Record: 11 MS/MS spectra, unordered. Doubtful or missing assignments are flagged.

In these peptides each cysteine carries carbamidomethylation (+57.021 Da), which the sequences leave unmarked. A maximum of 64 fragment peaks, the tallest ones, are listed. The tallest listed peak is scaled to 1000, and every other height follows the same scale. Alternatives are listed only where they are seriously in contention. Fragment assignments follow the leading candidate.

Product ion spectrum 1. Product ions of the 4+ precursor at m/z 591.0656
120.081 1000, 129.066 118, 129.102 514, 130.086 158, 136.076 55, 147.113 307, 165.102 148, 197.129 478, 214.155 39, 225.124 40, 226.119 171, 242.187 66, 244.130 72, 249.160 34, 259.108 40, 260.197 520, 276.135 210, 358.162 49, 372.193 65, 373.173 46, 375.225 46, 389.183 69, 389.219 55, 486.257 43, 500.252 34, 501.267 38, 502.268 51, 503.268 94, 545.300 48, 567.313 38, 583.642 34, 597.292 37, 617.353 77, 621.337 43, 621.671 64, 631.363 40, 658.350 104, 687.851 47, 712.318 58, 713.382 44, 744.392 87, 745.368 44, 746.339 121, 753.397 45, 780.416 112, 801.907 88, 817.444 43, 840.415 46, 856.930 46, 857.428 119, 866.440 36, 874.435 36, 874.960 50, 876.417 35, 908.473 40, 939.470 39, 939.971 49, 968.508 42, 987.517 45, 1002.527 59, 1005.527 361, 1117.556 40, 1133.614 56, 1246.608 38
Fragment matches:
120.081 → imm F
129.102 → y1-H2O
130.086 → y1-NH3
136.076 → imm Y
147.113 → y1
197.129 → a2
225.124 → b2
226.119 → internal-PQ
242.187 → y2-H2O
244.130 → internal-DK
260.197 → y2
276.135 → internal-FQ
358.162 → internal-LED
372.193 → b3
373.173 → internal-DKE
375.225 → y3
389.183 → internal-PQY
389.219 → internal-IFQ
486.257 → y4-H2O
500.252 → b4
501.267 → internal-KEDK
502.268 → internal-PQYL
503.268 → y8++
545.300 → y13+++
567.313 → y9++
583.642 → y14+++
617.353 → y5
621.337 → y15+++
621.671 → y15+++ M+1
631.363 → y10++
744.392 → y12-H2O++
746.339 → internal-PQYLED
753.397 → y12++
780.416 → y6
817.444 → y13++
866.440 → y14-NH3++
874.960 → y14++
908.473 → y7
987.517 → y8-H2O
1005.527 → y8
1133.614 → y9
Peptide candidates:
#1 (pyro)-EIFQLDKEDKKPQYLEDLK (0.99)

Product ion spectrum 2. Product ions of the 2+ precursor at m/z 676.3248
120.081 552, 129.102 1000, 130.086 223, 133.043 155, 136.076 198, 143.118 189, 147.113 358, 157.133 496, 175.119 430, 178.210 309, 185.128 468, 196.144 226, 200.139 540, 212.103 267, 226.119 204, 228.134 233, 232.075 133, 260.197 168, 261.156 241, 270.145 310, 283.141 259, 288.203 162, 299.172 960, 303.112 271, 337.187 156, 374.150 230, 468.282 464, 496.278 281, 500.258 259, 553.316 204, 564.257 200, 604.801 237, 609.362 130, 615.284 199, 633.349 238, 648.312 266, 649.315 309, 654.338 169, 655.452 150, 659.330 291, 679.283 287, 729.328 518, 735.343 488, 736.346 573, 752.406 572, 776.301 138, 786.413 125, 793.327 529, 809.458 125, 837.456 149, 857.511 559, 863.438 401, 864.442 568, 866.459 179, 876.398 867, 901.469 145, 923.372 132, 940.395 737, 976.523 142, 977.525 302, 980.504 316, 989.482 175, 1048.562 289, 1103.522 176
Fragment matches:
120.081 → imm F
157.133 → a2
175.119 → y1
185.128 → b2
299.172 → b3
500.258 → y5-CH4SO
564.257 → y5
615.284 → y6-CH4SO
679.283 → y6
729.328 → y7-CH4SO
776.301 → y7-NH3
793.327 → y7
876.398 → y8-CH4SO
923.372 → y8-NH3
940.395 → y8
989.482 → y9-CH4SO
1103.522 → y10-CH4SO
Peptide candidates:
#1 AINIFNN(deam)GNM(ox)AR (0.98)

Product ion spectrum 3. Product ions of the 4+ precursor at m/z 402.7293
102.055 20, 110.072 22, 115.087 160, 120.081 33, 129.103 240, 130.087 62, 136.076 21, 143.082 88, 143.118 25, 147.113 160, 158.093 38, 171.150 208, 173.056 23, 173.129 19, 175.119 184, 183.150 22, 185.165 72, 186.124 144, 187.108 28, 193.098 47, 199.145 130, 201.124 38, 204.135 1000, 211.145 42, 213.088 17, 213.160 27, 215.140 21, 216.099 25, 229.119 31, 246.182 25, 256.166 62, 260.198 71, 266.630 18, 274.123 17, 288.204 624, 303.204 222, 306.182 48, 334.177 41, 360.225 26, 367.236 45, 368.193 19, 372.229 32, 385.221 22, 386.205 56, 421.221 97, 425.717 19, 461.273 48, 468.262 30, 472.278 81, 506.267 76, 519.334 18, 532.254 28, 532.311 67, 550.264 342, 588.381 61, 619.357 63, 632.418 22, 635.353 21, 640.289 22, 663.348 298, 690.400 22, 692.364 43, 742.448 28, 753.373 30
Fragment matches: nothing assigned
Peptide candidates: no peptide assigned

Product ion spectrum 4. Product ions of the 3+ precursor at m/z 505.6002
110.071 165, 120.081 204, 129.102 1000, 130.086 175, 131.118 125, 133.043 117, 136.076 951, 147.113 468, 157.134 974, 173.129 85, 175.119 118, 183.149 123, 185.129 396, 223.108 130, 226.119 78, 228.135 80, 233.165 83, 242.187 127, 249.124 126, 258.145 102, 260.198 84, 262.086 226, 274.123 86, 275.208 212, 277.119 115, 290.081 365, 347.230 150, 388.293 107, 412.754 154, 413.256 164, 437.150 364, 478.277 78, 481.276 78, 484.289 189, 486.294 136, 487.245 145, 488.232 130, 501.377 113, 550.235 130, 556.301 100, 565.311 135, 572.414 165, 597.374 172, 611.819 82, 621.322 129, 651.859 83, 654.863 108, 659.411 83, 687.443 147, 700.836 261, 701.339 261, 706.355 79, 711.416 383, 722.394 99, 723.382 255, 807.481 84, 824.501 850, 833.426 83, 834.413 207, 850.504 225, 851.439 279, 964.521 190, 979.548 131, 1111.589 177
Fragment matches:
129.102 → y1-H2O
130.086 → y1-NH3
136.076 → imm Y
147.113 → y1
275.208 → y2
388.293 → y3
481.276 → y8-H2O++
501.377 → y4
572.414 → y5
654.863 → y11++
687.443 → y6
850.504 → y7
979.548 → y8
Peptide candidates:
#1 (ac)-YSNKEYDALIKK picked at isotope +1 (0.95)

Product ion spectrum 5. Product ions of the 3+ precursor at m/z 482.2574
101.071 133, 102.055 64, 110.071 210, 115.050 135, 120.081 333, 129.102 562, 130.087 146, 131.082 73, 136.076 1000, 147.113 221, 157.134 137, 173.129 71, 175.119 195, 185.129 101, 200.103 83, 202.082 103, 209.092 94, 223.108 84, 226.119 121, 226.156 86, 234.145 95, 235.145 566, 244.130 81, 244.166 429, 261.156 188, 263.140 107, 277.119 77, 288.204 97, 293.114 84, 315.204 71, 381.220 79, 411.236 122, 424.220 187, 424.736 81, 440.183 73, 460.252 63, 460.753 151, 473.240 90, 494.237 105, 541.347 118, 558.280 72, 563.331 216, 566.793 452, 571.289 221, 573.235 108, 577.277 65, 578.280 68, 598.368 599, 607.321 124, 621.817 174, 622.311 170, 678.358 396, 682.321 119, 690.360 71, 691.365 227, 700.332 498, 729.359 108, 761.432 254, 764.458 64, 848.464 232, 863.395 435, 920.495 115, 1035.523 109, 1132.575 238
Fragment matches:
101.071 → imm Q
120.081 → imm F
157.134 → a2
175.119 → y1
185.129 → b2
288.204 → y2
460.753 → y7++
558.280 → y9-NH3++
563.331 → y4
566.793 → y9++
621.817 → y10-H2O++
622.311 → y10-NH3++
678.358 → y5
920.495 → y7
1035.523 → y8
1132.575 → y9
Peptide candidates:
#1 IAQPDNKN(deam)FQLR (0.98)

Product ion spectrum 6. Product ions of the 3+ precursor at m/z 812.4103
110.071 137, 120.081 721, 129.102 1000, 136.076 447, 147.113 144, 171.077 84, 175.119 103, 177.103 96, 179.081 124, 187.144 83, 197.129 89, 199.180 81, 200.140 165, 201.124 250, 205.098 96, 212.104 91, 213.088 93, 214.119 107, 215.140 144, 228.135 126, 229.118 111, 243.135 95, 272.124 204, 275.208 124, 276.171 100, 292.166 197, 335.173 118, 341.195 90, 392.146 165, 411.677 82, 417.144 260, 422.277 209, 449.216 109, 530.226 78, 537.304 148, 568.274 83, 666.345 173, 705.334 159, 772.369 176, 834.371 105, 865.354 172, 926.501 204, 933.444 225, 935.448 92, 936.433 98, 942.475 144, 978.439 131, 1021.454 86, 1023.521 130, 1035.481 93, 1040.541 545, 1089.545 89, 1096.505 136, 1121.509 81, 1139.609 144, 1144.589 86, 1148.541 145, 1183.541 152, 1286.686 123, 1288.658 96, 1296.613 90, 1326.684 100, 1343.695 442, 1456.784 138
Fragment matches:
120.081 → imm F
129.102 → y1-H2O
136.076 → imm Y
147.113 → y1
177.103 → internal-GF-CO
200.140 → internal-NI-CO
201.124 → internal-DL-CO
205.098 → internal-GF
213.088 → internal-N(deam)P
214.119 → internal-VN
228.135 → internal-NI
229.118 → internal-DL
275.208 → y2
276.171 → internal-FK
392.146 → internal-FED
417.144 → internal-N(deam)PM(ox)G
422.277 → y3
530.226 → internal-PM(ox)GDL
537.304 → y4
666.345 → y5
865.354 → b7
926.501 → y7
978.439 → b8
1023.521 → y8-NH3
1040.541 → y8
1139.609 → y9
1148.541 → b10
1286.686 → y10
1326.684 → y11-NH3
1343.695 → y11
1456.784 → y12
Peptide candidates:
#1 (ac)-YKN(deam)PM(ox)GDLIGFVNIFEDFKK picked at isotope +1 (0.99)

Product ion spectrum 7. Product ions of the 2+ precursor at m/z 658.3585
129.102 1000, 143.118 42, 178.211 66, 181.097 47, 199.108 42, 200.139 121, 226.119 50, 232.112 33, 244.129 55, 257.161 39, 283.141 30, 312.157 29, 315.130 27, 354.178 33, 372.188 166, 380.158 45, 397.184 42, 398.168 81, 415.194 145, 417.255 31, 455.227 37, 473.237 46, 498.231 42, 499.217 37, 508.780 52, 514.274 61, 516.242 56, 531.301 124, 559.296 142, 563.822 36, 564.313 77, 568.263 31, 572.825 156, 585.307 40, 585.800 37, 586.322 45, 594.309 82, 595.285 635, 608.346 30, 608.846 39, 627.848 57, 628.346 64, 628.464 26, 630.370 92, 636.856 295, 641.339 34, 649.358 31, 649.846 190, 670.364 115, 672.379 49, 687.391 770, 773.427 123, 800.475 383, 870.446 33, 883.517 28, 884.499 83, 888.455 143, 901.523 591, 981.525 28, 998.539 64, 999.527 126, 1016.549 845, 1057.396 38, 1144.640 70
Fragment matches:
129.102 → y1-H2O
200.139 → internal-AK
244.129 → internal-KD
417.255 → y3
508.780 → y9++
514.274 → y4-NH3
531.301 → y4
563.822 → y10-H2O++
564.313 → y10-NH3++
572.825 → y10++
608.346 → y11++
608.846 → y11++ M+1
630.370 → y5
670.364 → y6-NH3
687.391 → y6
800.475 → y7
883.517 → y8-H2O
884.499 → y8-NH3
901.523 → y8
998.539 → y9-H2O
999.527 → y9-NH3
1016.549 → y9
1144.640 → y10
Peptide candidates:
#1 (ac)-GAKDTLGVNNRK picked at isotope +1 (0.99)

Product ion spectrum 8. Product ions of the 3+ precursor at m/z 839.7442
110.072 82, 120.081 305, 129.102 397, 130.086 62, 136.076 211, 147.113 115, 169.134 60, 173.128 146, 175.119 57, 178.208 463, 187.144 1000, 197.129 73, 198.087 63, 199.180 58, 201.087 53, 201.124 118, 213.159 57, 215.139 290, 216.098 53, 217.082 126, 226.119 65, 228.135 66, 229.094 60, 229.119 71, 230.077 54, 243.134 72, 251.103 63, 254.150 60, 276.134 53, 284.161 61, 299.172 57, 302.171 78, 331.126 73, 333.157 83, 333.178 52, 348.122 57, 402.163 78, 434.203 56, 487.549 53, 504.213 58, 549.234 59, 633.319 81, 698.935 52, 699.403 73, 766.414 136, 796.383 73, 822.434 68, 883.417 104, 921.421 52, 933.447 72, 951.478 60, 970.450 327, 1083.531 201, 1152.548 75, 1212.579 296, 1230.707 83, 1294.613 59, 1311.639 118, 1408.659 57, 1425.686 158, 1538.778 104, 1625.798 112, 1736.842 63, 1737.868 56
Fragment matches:
120.081 → imm F
129.102 → y1-H2O
130.086 → y1-NH3
136.076 → imm Y
147.113 → y1
173.128 → internal-IS-CO
187.144 → a2
197.129 → b2-H2O
198.087 → internal-QS-H2O
201.124 → internal-IS
215.139 → b2
216.098 → internal-QS
217.082 → internal-SE
228.135 → internal-LN
229.119 → internal-VE
230.077 → internal-DN
243.134 → internal-EI
251.103 → internal-SY
276.134 → internal-FQ
284.161 → b3-H2O
302.171 → b3
331.126 → internal-SEN
333.157 → internal-NAF
402.163 → internal-SENA
434.203 → internal-AFQS
633.319 → y5
796.383 → y6
883.417 → y7
970.450 → y8
1083.531 → y9
1212.579 → y10
1294.613 → y11-NH3
1311.639 → y11
1408.659 → y12-NH3
1425.686 → y12
1538.778 → y13
1625.798 → y14
1736.842 → y15-NH3
1737.868 → y15-NH3 M+1
Peptide candidates:
#1 TISENAFQSLNVEISSYEDNKK picked at isotope +1 (0.85)

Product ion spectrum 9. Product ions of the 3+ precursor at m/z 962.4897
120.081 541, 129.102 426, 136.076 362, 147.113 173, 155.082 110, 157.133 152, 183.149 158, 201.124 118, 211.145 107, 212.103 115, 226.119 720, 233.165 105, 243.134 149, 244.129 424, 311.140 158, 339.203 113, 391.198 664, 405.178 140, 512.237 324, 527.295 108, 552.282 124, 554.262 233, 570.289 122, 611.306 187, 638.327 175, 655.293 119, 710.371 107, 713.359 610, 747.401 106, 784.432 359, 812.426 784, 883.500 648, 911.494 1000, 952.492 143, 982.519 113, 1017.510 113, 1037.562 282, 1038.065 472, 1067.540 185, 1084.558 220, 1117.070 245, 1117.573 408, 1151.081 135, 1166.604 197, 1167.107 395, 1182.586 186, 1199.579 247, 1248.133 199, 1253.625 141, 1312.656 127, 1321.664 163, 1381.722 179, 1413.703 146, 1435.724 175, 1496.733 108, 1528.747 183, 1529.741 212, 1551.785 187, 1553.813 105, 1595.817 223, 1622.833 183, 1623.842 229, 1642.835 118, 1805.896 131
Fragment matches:
120.081 → imm F
129.102 → y1-H2O
136.076 → imm Y
147.113 → y1
243.134 → b2
244.129 → y2-H2O
512.237 → y4
611.306 → y5
710.371 → y6
952.492 → y8
1067.540 → y19++
1117.070 → y20++
1117.573 → y20++ M+1
1166.604 → y21++
1167.107 → y21++ M+1
1182.586 → y10
1248.133 → y22++
1253.625 → y11
1312.656 → y23-H2O++
1321.664 → y23++
1381.722 → y12
1496.733 → y13
1595.817 → y14
Peptide candidates:
#1 (ac)-SLFYVVTNSHVVDKATELEVVSYDK picked at isotope +1 (0.98)

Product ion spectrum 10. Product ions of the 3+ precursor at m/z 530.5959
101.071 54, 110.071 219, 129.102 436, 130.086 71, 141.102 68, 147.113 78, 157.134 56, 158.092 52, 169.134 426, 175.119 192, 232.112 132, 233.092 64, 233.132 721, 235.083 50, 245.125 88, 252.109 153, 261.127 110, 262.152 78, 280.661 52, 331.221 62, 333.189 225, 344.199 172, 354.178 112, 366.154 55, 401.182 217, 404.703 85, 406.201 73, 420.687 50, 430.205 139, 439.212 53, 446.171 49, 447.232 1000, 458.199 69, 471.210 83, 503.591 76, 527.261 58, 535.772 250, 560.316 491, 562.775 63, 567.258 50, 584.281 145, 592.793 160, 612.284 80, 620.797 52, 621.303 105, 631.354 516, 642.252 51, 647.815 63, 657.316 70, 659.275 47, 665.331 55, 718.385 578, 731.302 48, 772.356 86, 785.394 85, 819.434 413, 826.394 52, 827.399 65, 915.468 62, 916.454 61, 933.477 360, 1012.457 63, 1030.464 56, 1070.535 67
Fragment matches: nothing assigned
Peptide candidates: none found

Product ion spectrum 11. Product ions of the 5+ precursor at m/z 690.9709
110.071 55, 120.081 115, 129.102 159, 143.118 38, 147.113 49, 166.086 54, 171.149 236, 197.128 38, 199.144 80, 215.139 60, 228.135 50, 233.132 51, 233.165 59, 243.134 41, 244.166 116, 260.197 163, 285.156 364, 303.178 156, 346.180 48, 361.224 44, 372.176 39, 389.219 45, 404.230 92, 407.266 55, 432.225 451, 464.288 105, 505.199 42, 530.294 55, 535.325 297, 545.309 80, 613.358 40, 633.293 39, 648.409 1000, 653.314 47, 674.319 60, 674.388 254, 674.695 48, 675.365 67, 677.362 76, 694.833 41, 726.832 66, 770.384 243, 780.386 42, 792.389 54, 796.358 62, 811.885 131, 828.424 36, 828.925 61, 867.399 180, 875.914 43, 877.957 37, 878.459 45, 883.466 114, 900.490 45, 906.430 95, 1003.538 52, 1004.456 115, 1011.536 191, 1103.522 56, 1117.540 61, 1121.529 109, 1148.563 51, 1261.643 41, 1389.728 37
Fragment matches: nothing assigned
Peptide candidates: unknown

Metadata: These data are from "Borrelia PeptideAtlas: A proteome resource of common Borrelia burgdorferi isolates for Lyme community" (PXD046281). The origin of the sample is Borreliella burgdorferi.